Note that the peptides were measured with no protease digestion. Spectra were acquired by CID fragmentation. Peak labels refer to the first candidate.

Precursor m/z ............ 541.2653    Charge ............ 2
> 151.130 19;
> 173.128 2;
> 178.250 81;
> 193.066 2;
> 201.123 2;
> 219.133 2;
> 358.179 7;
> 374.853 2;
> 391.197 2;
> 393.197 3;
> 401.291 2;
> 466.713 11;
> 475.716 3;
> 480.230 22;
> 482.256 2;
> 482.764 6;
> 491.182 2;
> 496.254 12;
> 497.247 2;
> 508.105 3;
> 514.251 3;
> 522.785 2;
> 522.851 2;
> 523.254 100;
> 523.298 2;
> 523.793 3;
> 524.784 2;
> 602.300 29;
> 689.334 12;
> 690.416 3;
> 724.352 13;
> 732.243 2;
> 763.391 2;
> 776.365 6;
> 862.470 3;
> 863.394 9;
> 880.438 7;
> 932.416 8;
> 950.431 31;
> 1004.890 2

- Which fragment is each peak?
  201.123 [y2-H2O]; 219.133 [y2]; 358.179 [b3]; 393.197 [y4]; 480.230 [y5]; 602.300 [b5]; 689.334 [b6]; 724.352 [y7]; 776.365 [b7]; 863.394 [b8]; 932.416 [b9-H2O]; 950.431 [b9]

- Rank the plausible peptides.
  IPM(+15.99)PFSSSSL - almost certain